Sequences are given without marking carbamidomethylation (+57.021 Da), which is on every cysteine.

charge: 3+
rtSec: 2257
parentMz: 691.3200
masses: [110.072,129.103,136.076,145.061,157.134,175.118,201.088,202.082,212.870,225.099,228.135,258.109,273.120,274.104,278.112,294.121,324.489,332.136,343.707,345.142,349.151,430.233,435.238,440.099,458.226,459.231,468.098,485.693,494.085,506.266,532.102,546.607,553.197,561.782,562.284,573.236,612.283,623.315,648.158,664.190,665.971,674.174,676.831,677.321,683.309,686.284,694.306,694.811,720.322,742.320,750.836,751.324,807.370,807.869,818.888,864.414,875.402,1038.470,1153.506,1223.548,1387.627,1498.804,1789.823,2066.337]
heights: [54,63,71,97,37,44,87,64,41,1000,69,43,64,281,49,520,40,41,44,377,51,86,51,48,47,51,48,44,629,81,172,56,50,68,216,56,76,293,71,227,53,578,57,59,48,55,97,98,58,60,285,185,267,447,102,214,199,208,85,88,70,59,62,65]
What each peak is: imm(H) (110.072); imm(Y) (136.076); b2 (145.061); y1 (175.118); int GEA (258.109); b3 (274.104); b4 (345.142); int YAN (349.151); a5 (430.233); y3 (435.238); b5 (458.226); y10^2 (612.283); y5 (623.315); y6-H2O (720.322); y12-H2O^2 (742.320); y12^2 (751.324); y13^2 (807.869); y14^2 (864.414); y7 (875.402); y8 (1038.470); y10 (1223.548)
Candidate sequences:
1. SGEAIIN[Deamidated]YANYHDTSPYR: 65%
2. SGEAIINYAN[Deamidated]YHDTSPYR: 35%
Species: Homo sapiens
Precursor neutral mass: 2070.938 Da

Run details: Sample: Homo sapiens. Protein digestion was performed with trypsin. Ion dissociation was performed by HCD.